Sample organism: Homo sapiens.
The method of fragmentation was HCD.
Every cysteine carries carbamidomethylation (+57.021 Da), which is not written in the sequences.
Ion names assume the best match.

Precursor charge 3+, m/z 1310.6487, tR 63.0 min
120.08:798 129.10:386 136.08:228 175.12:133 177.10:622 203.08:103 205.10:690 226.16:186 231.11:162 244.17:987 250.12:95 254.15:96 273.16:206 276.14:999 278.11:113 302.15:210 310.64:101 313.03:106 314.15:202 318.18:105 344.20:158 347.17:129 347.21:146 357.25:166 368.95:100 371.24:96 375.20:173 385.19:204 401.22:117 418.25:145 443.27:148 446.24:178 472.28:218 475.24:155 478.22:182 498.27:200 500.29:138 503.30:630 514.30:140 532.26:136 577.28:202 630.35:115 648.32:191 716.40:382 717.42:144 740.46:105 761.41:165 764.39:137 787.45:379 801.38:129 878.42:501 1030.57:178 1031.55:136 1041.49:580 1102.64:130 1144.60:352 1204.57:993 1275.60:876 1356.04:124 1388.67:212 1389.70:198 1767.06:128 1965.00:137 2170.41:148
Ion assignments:
120.08 imm(F)
129.10 y1-18
136.08 imm(Y)
226.16 y2-18
244.17 y2
276.14 int. GFA
302.15 int. AVM
318.18 int. FAV
357.25 y3
375.20 int. GFAV
472.28 y4
764.39 y6
878.42 y7
1041.49 y8
1204.57 y9
1275.60 y10
1388.67 y11
Best match: [Carbamyl]-MFGTGGGLLEYRASLLAGKGFAVMALAYYNYEDLPK
Est. probability: 0.90
Neutral mass: 3928.924 Da